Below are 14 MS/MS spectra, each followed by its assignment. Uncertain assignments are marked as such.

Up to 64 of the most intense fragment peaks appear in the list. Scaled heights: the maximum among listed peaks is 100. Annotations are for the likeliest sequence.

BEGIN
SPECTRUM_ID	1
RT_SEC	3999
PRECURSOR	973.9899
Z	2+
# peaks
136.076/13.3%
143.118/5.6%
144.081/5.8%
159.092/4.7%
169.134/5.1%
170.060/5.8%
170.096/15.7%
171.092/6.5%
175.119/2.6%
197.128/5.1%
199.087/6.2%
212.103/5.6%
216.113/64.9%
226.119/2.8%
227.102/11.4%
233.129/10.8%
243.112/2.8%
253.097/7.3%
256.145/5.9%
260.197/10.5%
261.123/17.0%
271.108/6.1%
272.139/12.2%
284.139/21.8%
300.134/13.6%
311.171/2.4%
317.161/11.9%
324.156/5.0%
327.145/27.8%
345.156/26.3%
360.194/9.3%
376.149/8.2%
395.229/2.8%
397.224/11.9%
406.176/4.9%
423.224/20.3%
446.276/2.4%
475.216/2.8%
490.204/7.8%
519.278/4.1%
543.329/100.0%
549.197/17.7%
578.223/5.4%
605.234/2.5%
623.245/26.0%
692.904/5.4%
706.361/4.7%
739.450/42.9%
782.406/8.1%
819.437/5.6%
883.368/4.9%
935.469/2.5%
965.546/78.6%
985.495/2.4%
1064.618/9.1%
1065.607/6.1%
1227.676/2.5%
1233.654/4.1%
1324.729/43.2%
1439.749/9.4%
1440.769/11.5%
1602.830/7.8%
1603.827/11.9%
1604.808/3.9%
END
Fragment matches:
- y2 +LK, 260.197
- y3 +W, 446.276
- y4 +P, 543.329
- y6 +PV, 739.450
- y8 +PE, 965.546
- y9 +V, 1064.618
- y10 +Y, 1227.676
- y11 +P, 1324.729
- y12 +D, 1439.749
- y13 +Y, 1602.830
- b2 +[Carbamidomethyl]-WT, 345.156
- b4 +YD, 623.245
- b6 +PY, 883.368
- b2-H2O, 327.145
- b3-H2O, 490.204
- b4-H2O, 605.234
- a1, 216.113
- a2, 317.161
- int VP-CO, 169.134
- int VP, 197.128
- int PE, 227.102
- int PY-CO, 233.129
- int PW-CO, 256.145
- int PY, 261.123
- int PW, 284.139
- int PEP, 324.156
- int PYV, 360.194
- int YDP, 376.149
- int PWL, 397.224
- int VPEP, 423.224
- int DPYV, 475.216
- int PEPVPW, 706.361
- Y immonium, 136.076
- W immonium, 159.092
- y13 M+1, 1603.827
Best match: [Carbamidomethyl]-WTYDPYVPEPVPWLK
Match confidence: 0.70
Alternative assignments: anything else (prob. 0.30)
Observed mass: 1945.965 Da

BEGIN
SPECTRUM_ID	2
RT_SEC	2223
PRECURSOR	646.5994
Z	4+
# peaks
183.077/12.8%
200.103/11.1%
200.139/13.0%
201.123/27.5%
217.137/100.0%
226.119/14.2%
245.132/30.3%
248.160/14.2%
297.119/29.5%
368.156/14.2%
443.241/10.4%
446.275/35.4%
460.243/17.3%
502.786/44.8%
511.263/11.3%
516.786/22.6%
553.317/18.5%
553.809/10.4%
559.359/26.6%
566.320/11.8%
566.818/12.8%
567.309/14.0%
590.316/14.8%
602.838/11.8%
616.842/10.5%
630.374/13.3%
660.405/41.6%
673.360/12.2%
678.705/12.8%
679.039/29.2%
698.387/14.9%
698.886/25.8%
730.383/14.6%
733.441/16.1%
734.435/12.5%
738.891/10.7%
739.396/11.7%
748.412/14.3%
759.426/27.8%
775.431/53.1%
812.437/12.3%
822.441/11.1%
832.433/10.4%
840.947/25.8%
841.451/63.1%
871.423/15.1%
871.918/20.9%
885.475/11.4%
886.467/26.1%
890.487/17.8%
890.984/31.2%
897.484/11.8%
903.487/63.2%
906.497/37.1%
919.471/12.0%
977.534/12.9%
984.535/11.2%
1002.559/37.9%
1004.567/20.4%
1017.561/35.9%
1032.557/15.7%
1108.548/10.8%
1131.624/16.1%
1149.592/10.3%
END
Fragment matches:
- y4, 446.275
- y5 +L, 559.359
- y6 +T, 660.405
- y7 +D, 775.431
- y8 +Q, 903.487
- y9 +V, 1002.559
- b2 +MI, 245.132
- b8, 871.423
- b15²⁺, 840.947
- y8-H2O, 885.475
- y8-NH3, 886.467
- y8-H2O²⁺, 443.241
- y9-H2O, 984.535
- b15-NH3²⁺, 832.433
- a2, 217.137
Best match: MIVTPQSNRPVM[Carbamidomethyl]GIVQDTLTAVR
Match confidence: 0.35
Alternative assignments: anything else (prob. 0.65)
Observed mass: 2582.368 Da

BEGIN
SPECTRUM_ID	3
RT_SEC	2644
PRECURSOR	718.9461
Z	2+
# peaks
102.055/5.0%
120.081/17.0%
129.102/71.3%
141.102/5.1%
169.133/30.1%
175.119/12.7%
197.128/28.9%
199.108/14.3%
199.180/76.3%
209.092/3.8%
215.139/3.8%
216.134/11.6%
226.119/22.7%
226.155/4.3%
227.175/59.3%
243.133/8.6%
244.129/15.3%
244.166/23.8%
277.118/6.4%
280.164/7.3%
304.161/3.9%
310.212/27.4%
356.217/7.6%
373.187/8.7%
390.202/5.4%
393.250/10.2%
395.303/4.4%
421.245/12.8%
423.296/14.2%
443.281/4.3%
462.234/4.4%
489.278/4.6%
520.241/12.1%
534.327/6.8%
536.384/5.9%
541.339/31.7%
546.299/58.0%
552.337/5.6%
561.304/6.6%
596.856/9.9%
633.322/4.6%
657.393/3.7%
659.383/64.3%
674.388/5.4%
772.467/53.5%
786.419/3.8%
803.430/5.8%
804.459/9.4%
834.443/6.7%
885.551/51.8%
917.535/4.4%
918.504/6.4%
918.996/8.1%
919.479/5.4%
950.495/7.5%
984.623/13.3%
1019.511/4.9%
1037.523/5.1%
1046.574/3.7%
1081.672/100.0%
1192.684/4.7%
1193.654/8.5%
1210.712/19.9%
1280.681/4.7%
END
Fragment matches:
- y1 +R, 175.119
- y2 +E, 304.161
- y3 +K[Carbamidomethyl], 489.278
- y4 +G, 546.299
- y5 +L, 659.383
- y6 +L, 772.467
- y7 +L, 885.551
- y7²⁺, 443.281
- y8 +V, 984.623
- y9 +P, 1081.672
- y9²⁺, 541.339
- y10 +E, 1210.712
- b2 +LL, 227.175
- b3 +E, 356.217
- b5 +PV, 552.337
- y10-H2O²⁺, 596.856
- b5-H2O, 534.327
- a2, 199.180
- int PV-CO, 169.133
- int PV, 197.128
- int LE-CO, 215.139
- int LE, 243.133
- int PVL, 310.212
- int PVLL, 423.296
- int PVLLL, 536.384
- E immonium, 102.055
Best match: LLEPVLLLGK[Carbamidomethyl]ER
Match confidence: 0.70
Alternative assignments: anything else (prob. 0.30)
Observed mass: 1435.878 Da

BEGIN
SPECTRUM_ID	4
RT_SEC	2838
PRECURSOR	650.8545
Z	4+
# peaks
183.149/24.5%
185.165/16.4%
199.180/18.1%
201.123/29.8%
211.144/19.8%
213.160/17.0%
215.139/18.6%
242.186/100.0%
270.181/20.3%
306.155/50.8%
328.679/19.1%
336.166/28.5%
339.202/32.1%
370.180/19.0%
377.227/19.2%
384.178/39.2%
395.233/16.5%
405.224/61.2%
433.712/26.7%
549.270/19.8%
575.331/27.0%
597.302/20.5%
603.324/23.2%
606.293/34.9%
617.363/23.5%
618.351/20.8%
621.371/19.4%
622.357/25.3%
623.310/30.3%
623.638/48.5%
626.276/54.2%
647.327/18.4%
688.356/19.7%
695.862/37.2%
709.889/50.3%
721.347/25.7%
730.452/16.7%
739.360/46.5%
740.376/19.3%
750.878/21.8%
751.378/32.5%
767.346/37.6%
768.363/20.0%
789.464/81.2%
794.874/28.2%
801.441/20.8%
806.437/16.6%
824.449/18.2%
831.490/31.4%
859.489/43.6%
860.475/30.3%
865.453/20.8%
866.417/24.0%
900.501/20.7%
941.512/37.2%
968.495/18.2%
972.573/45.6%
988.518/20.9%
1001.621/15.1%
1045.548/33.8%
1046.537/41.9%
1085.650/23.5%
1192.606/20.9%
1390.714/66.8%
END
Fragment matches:
- y6, 622.357
- y8 +TH, 860.475
- y10 +GA, 988.518
- y11 +G, 1045.548
- y12 +F, 1192.606
- y13²⁺ +T, 647.327
- y14 +P, 1390.714
- y14²⁺, 695.862
- b2 +[Carbamidomethyl]-IV, 270.181
- b5 +PAH, 575.331
- y15-H2O²⁺, 750.878
- y15-NH3²⁺, 751.378
- b7-H2O²⁺, 377.227
- a2, 242.186
- int PAH, 306.155
- int PIQ, 339.202
- int VPTP, 395.233
- int VPAH, 405.224
- int PAHVPT, 603.324
Best match: [Carbamidomethyl]-IVPAHVPTPIQPTFGGATHSAFGLK
Match confidence: 0.25
Alternative assignments: IVPAH[Carbamidomethyl]VPTPIQPTFGGATHSAFGLK (prob. 0.10); anything else (prob. 0.65)
Observed mass: 2599.389 Da

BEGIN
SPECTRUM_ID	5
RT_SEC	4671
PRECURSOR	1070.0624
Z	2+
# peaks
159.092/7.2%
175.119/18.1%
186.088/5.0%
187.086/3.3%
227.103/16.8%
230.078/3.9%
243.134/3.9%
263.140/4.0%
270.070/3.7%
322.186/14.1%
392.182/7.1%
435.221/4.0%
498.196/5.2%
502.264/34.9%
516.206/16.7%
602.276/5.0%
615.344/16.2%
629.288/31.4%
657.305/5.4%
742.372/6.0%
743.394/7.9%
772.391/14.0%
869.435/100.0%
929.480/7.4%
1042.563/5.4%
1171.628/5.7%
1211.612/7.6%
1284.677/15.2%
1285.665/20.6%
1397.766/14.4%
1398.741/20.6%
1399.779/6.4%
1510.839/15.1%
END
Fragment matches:
- y1 +R, 175.119
- y4 +PTE, 502.264
- y5 +L, 615.344
- y6 +Q, 743.394
- y7 +W, 929.480
- y8 +L, 1042.563
- y10 +NQ, 1284.677
- y11 +I, 1397.766
- y12 +L, 1510.839
- b4, 516.206
- b5 +L, 629.288
- b6 +L, 742.372
- b2-NH3, 270.070
- b4-H2O, 498.196
- W immonium, 159.092
Best match: [Carbamidomethyl]-DNTQLLINQLWQLPTER
Match confidence: 0.55
Alternative assignments: D[Carbamidomethyl]NTQLLINQLWQLPTER (prob. 0.10); anything else (prob. 0.35)
Observed mass: 2138.110 Da

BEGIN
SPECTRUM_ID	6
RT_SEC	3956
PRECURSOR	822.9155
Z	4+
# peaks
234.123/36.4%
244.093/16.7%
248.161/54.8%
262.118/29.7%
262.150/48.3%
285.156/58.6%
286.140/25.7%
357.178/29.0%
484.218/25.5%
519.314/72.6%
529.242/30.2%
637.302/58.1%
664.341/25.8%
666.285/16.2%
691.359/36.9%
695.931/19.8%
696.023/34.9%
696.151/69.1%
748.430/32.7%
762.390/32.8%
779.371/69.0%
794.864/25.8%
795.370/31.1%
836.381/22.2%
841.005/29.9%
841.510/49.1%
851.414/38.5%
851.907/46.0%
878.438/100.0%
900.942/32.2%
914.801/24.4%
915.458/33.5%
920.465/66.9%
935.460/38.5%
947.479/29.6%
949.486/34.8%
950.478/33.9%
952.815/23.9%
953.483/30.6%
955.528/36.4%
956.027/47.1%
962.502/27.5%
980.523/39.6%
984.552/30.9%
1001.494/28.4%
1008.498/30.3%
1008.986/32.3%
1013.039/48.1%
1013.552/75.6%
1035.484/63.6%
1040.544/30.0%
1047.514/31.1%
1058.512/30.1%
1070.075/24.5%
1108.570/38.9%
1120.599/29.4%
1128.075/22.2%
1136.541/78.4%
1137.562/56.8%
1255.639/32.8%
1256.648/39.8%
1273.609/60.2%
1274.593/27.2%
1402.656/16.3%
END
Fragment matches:
- y2 +TK, 248.161
- y5 +TGI, 519.314
- y7 +GD, 691.359
- y8 +A, 762.390
- y10 +SA, 920.465
- y11 +D, 1035.484
- y12 +T, 1136.541
- y13 +H, 1273.609
- y13²⁺, 637.302
- y14 +E, 1402.656
- y15²⁺ +W, 794.864
- y16²⁺ +I, 851.414
- y17²⁺ +V, 900.942
- y18²⁺ +V, 950.478
- y27³⁺, 1001.494
- y29³⁺ +GN, 1058.512
- b3 +LGN, 285.156
- b29³⁺, 1047.514
- b5-NH3, 529.242
- b11-NH3, 1255.639
- int AGD, 244.093
- int LQD, 357.178
- y15²⁺ M+1, 795.370
- b11-NH3 M+1, 1256.648
Best match: LGNFNLQDIEKDVVIWEHTDSAAGDTGITK via the M+2 peak
Match confidence: 0.95
Alternative assignments: -
From protein: Terminal uridylyltransferase 7 (TUT7, Q5VYS8) | Location: 494-523 | Observed mass: 3287.633 Da (M+2 peak) | Order taken from the database: G2-N3, F4-D12, S21-A22, G24-D25, T26-I28

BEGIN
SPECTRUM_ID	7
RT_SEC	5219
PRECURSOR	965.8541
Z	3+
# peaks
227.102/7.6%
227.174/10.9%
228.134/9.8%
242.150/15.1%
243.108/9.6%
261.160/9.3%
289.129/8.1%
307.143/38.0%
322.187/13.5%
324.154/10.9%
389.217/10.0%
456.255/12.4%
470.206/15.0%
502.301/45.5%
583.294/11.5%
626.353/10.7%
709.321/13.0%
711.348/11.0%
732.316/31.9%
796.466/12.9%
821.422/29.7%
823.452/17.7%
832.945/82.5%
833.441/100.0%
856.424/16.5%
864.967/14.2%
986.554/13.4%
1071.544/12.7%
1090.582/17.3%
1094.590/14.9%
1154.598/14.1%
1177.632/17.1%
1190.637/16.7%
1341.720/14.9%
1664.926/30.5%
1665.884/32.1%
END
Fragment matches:
- y2 +C[Carbamidomethyl]K, 307.143
- y3 +Y, 470.206
- y4 +L, 583.294
- y11, 1341.720
- y14²⁺ +PPE, 832.945
- b2 +LQ, 242.150
- b3 +F, 389.217
- b4 +L, 502.301
- int PPE, 324.154
- y14²⁺ M+1, 833.441
Best match: LQFLLQQNPFPPETFGNLLLLYC[Carbamidomethyl]K via the M+2 peak
Match confidence: 0.85
Alternative assignments: anything else (prob. 0.15)
Observed mass: 2894.540 Da (M+2 peak) | Order taken from the database: L1-Q2, L5-F10, P11-E13, T14-L20, C23-K24

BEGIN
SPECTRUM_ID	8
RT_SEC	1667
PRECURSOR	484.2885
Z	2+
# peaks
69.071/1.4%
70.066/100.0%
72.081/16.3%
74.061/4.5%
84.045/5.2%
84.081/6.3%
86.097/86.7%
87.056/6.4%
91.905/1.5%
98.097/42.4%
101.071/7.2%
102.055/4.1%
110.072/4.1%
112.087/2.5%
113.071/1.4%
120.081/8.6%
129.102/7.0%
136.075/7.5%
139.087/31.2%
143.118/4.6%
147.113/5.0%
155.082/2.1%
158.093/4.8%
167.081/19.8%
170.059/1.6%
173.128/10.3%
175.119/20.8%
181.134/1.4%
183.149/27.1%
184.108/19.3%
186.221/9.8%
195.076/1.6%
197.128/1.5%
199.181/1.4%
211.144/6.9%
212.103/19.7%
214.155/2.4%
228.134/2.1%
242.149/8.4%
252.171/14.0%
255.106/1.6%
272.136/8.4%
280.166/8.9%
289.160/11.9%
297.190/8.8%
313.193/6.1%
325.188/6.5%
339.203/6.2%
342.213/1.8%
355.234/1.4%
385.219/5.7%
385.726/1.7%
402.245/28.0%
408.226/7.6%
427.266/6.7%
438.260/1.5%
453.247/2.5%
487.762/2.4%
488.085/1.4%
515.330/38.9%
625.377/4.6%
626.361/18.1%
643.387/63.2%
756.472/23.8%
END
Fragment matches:
- y1 +R, 175.119
- y2 +N, 289.160
- y3 +L, 402.245
- y4 +I, 515.330
- y5 +Q, 643.387
- y6 +I, 756.472
- y7²⁺ +P, 427.266
- b2 +[Carbamidomethyl]-GP, 212.103
- b3 +I, 325.188
- b4 +Q, 453.247
- y1-NH3, 158.093
- y2-NH3, 272.136
- y3-NH3, 385.219
- y5-NH3, 626.361
- a1, 87.056
- a2, 184.108
- a3, 297.190
- int PI-CO, 183.149
- int PI, 211.144
- int IQ-CO, 214.155
- int LN, 228.134
- int IQ, 242.149
- int PIQ, 339.203
- int IQI, 355.234
- P immonium, 70.066
- Q-NH3 immonium, 84.045
- L/I immonium, 86.097
- Q immonium, 101.071
- R-NH3 immonium, 112.087
Best match: [Carbamidomethyl]-GPIQILNR
Match confidence: 0.85
Alternative assignments: anything else (prob. 0.15)
From protein: DNA-directed RNA polymerase II subunit RPB2 (POLR2B, P30876) | Location: 1065-1072 | Observed mass: 966.562 Da | Order taken from the database: none

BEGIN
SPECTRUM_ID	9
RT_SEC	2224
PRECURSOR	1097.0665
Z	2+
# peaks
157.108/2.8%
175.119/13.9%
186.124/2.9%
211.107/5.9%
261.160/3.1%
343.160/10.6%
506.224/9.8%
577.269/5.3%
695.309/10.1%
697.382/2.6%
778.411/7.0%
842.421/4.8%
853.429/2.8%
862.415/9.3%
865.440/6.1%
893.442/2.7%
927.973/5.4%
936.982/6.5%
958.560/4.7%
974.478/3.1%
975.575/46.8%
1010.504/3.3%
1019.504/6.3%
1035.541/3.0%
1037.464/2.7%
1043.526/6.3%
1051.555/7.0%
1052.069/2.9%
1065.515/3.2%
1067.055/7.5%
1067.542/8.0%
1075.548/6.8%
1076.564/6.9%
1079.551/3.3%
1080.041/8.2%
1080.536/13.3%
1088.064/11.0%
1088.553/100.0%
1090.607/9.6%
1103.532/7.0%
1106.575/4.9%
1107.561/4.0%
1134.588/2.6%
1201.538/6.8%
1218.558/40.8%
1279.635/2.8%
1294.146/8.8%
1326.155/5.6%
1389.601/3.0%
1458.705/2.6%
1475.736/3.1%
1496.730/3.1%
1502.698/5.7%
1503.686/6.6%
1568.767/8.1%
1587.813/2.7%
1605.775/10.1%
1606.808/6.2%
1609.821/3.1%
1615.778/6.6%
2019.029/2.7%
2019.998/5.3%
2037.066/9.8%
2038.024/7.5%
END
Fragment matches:
- y1 +R, 175.119
- y8, 975.575
- y9 +D, 1090.607
- y12 +YNE, 1496.730
- y13 +I, 1609.821
- b6, 697.382
- b8 +YN, 974.478
- b9 +E, 1103.532
- b10 +D, 1218.558
- b12 +NG, 1389.601
- b12²⁺, 695.309
- b13 +I, 1502.698
- b14 +I, 1615.778
- b17 +K[Carbamidomethyl]AF, 2019.029
- y1-H2O, 157.108
- y8-NH3, 958.560
- y17-NH3, 2019.998
- y17-NH3²⁺, 1010.504
- b7-H2O, 842.421
- b10-NH3, 1201.538
- b16-NH3²⁺, 927.973
- precursor-H2O²⁺, 1088.064
- precursor-NH3²⁺, 1088.553
Best match: RGPC[Carbamidomethyl]IIYNEDNGIIK[Carbamidomethyl]AFR
Match confidence: 0.70
Alternative assignments: anything else (prob. 0.30)
Observed mass: 2192.118 Da

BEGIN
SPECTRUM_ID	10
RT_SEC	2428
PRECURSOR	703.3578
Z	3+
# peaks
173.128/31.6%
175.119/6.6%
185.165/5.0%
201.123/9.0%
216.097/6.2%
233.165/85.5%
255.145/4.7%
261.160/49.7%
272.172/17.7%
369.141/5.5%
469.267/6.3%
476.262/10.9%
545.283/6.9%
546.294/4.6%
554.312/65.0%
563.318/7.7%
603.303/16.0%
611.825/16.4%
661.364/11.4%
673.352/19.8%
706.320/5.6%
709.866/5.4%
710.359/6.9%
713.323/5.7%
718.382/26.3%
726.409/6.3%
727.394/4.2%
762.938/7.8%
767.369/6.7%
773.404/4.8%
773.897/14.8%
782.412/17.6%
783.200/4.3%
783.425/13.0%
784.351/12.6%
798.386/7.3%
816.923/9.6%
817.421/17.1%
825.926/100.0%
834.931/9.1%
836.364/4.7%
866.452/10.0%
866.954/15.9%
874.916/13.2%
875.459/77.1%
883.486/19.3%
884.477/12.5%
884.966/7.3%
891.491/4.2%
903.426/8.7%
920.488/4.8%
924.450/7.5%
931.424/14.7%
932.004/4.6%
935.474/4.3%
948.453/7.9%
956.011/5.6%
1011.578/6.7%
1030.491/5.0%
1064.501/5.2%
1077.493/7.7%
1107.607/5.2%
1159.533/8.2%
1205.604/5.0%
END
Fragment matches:
- y1 +R, 175.119
- y2 +P, 272.172
- y4 +GF, 476.262
- y10, 1205.604
- y10²⁺, 603.303
- y13²⁺ +NVD, 767.369
- y15²⁺ +SQ, 874.916
- y16²⁺ +V, 924.450
- b2 +FL, 261.160
- y2-NH3, 255.145
- y5-H3PO4, 545.283
- y10-H3PO4²⁺, 554.312
- y11-H3PO4²⁺, 611.825
- y12-H3PO4²⁺, 661.364
- y13-H3PO4²⁺, 718.382
- y14-H3PO4²⁺, 782.412
- y15-H3PO4²⁺, 825.926
- y16-H3PO4²⁺, 875.459
- y17-H3PO4²⁺, 932.004
- a2, 233.165
- int SQ, 216.097
Best match: FLVSQNVDGLHVRS[Phospho]GFPR
Match confidence: 0.95
Alternative assignments: -
From protein: NAD-dependent protein deacylase sirtuin-6 (SIRT6, Q8N6T7) | Location: 109-126 | Observed mass: 2107.052 Da | Order taken from the database: F1-L2, S4-Q5, N6-D8, G9-S14, G15-F16

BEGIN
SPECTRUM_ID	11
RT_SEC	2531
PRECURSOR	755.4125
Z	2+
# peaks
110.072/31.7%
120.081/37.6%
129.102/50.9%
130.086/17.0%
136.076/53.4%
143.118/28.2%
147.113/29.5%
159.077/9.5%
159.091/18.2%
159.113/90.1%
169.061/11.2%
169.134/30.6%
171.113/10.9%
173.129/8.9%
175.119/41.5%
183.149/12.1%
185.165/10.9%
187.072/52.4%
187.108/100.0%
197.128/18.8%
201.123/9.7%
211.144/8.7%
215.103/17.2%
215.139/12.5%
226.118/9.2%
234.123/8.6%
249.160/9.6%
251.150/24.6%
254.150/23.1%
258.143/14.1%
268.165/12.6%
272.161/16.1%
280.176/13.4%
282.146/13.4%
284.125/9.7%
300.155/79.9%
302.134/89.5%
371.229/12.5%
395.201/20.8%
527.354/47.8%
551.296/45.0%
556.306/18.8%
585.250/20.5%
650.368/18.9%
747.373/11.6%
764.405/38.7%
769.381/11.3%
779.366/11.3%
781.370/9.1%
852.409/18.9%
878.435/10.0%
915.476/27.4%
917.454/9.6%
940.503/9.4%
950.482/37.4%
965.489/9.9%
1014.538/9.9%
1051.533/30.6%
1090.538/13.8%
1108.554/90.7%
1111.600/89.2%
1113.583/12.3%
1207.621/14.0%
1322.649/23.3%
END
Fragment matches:
- y1 +K, 147.113
- y5, 527.354
- y8 +SED[Carbamidomethyl], 915.476
- y9 +V, 1014.538
- y10 +P, 1111.600
- y10²⁺, 556.306
- b2 +EG, 187.072
- b3 +L, 300.155
- y1-H2O, 129.102
- y1-NH3, 130.086
- b2-H2O, 169.061
- b3-H2O, 282.146
- a2, 159.077
- a3, 272.161
- int PVA, 268.165
- int PVSED[Carbamidomethyl], 585.250
Best match: EGLVPVSED[Carbamidomethyl]PVAIK
Match confidence: 0.40
Alternative assignments: EGLVPVSE[Carbamidomethyl]DPVAIK (prob. 0.35); anything else (prob. 0.25)
Observed mass: 1508.810 Da

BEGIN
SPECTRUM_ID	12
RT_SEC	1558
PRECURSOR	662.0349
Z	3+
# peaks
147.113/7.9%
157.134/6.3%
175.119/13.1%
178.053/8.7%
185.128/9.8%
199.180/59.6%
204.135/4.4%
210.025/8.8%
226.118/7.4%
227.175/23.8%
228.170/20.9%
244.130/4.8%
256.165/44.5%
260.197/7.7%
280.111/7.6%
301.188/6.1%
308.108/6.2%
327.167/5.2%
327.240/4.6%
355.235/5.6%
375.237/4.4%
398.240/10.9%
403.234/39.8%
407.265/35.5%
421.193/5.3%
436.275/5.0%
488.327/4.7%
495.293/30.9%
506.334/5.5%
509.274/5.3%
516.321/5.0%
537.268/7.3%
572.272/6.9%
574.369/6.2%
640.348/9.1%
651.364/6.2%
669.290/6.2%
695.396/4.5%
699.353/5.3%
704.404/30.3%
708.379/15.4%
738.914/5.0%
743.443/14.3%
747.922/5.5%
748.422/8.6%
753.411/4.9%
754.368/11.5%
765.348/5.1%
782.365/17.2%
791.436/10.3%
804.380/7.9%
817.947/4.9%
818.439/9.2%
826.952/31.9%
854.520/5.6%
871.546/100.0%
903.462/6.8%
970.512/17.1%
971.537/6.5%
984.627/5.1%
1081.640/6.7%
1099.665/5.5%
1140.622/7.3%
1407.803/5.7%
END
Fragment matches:
- y1 +K, 147.113
- y5, 574.369
- y8 +PTV, 871.546
- y8²⁺, 436.275
- y9 +L, 984.627
- y12²⁺ +EM[Carbamidomethyl]N, 708.379
- b2 +II, 227.175
- y8-NH3, 854.520
- y10-NH3, 1081.640
- y13-H2O²⁺, 747.922
- y14-H2O²⁺, 791.436
- a2, 199.180
- y13-H2O²⁺ M+1, 748.422
Best match: IIASSPEM[Carbamidomethyl]NLPTVSALRK
Match confidence: 0.15
Alternative assignments: [Carbamidomethyl]-IIASSPEMNLPTVSALRK (prob. 0.10); IIASSPE[Carbamidomethyl]MNLPTVSALRK (prob. 0.05); anything else (prob. 0.70)
Observed mass: 1983.083 Da

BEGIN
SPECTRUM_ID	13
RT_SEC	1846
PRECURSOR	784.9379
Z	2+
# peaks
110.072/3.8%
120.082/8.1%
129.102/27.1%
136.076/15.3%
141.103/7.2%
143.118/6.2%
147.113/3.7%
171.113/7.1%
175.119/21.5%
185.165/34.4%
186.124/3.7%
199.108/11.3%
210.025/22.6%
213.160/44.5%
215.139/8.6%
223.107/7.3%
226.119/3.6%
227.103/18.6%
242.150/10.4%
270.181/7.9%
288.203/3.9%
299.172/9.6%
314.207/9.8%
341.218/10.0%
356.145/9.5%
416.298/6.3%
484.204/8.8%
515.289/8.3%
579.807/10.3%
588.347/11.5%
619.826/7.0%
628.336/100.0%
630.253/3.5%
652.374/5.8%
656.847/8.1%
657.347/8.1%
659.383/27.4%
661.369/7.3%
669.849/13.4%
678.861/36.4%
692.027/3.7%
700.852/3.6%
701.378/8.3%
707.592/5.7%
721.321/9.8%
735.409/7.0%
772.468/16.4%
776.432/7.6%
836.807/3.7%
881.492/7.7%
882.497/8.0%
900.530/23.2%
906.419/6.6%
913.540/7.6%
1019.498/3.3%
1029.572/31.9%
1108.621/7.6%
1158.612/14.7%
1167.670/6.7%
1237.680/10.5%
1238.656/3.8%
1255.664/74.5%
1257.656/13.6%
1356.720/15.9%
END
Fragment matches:
- y1 +R, 175.119
- y2 +L, 288.203
- y3 +K, 416.298
- y4 +D[Carbamidomethyl], 588.347
- y5 +A, 659.383
- y6 +L, 772.468
- y7 +Q, 900.530
- y8 +E, 1029.572
- y8²⁺, 515.289
- y9 +E, 1158.612
- y9²⁺, 579.807
- y10 +P, 1255.664
- y10²⁺, 628.336
- y11 +T, 1356.720
- y11²⁺, 678.861
- y12²⁺ +L, 735.409
- b2 +VL, 213.160
- b3 +T, 314.207
- y10-NH3²⁺, 619.826
- y11-H2O²⁺, 669.849
- a2, 185.165
- int TP-CO, 171.113
- int TP, 199.108
- int LT, 215.139
- int PE, 227.103
- int QL, 242.150
- int PEE, 356.145
- int PEEQ, 484.204
Best match: VLTPEEQLAD[Carbamidomethyl]KLR
Match confidence: 0.70
Alternative assignments: anything else (prob. 0.30)
Observed mass: 1567.861 Da

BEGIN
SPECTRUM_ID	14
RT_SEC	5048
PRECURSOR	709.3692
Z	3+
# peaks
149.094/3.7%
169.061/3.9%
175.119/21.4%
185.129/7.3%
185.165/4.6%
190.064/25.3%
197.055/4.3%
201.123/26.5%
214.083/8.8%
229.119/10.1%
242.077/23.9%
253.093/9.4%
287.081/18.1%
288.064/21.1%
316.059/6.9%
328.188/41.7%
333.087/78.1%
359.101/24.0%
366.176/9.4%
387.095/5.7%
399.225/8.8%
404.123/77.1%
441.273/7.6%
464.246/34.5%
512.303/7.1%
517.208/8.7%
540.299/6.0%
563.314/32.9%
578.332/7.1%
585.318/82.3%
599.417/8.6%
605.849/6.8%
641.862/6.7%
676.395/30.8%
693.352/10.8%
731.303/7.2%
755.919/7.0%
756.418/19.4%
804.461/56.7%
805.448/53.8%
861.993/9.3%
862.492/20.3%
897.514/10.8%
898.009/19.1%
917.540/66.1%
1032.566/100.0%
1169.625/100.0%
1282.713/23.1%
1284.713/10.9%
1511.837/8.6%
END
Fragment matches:
- y1 +R, 175.119
- y4 +STT, 464.246
- y5 +V, 563.314
- y6 +I, 676.395
- y7 +Q, 804.461
- y8 +I, 917.540
- y9 +D, 1032.566
- y10 +H, 1169.625
- y10²⁺, 585.318
- y11 +I, 1282.713
- y11²⁺, 641.862
- y13²⁺ +DL, 755.919
- y14²⁺ +V, 805.448
- y15²⁺ +I, 861.993
- y16²⁺ +A, 897.514
- b2 +[Carbamidomethyl]-C[Carbamidomethyl]D, 333.087
- b3 +A, 404.123
- b4 +I, 517.208
- b6 +VD, 731.303
- a1, 190.064
- int AI, 185.129
- int DL-CO, 201.123
- int DL, 229.119
- int HD, 253.093
- int IVD, 328.188
- int IHD, 366.176
- int DAIV, 399.225
- int IVDL, 441.273
- y16²⁺ M+1, 898.009
Best match: [Carbamidomethyl]-C[Carbamidomethyl]DAIVDLIHDIQIVSTTR
Match confidence: 0.45
Alternative assignments: C[Carbamidomethyl]D[Carbamidomethyl]AIVDLIHDIQIVSTTR (prob. 0.30); anything else (prob. 0.25)
Observed mass: 2125.086 Da

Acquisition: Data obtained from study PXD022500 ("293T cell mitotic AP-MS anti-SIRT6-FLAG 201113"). The sample originates from Homo sapiens. Conditions of this sample: strain: HEK293T; material: cells; treatment: paclitaxel (mitotic arrest); time: mitosis; medium: DMEM with 10% fetal bovine serum; extract: anti-FLAG immunoprecipitation, in-gel digest. The peptides result from digestion with trypsin. Recorded with HCD fragmentation (instrument: Q Exactive HF).